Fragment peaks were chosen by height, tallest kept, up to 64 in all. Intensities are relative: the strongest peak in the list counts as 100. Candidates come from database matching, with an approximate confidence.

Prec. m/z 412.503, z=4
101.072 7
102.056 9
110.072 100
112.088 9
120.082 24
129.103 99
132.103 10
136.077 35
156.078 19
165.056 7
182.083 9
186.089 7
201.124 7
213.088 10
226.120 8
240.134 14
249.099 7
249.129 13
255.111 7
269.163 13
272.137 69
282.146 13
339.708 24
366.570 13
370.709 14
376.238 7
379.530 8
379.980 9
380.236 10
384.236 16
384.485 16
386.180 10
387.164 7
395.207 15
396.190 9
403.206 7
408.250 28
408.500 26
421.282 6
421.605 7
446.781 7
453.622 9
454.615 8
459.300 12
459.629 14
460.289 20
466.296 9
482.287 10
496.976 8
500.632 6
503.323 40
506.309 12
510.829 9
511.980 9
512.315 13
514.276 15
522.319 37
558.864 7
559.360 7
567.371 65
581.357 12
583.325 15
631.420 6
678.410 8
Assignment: RDNKKTRIIPRHL (0.99)
Chemical formula: C71H127N27O18 | Monoisotopic mass: 1645.9852 Da | Share of listed intensity explained: 45% | Bond coverage: 8 of 12 | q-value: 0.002
Peak annotations:
ion	m/z
y1	132.103
y2	269.163
y4	522.319
y8²⁺	503.323
y9²⁺	567.371
y10²⁺	631.420
y10³⁺	421.282
y11³⁺	459.300
b2	272.137
b3	386.180
b4	514.276
b10³⁺	408.250
b11³⁺	460.289
y9-NH3²⁺	558.864
b2-NH3	255.111
b4-NH3²⁺	249.129
Imm-H	110.072
Imm-R-NH3	112.088
y11³⁺ isotope	459.629
y9-NH3²⁺ isotope	559.360

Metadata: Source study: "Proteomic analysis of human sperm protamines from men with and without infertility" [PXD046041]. The sample is from Homo sapiens. Hypotonic sperm lysis, reduction/alkylation, HCl acid extraction and TCA precipitation of protamines; SDS-PAGE protamine 1/2 bands digested with trypsin, chymotrypsin or elastase; nanoLC C18 30 min gradient, Orbitrap Fusion Lumos data-dependent MS/MS. Sample details: material: sperm; extract: acid-extracted protamines, gel bands of protamine 1 and 2. Digest: chymotrypsin. Recorded on Orbitrap Fusion Lumos.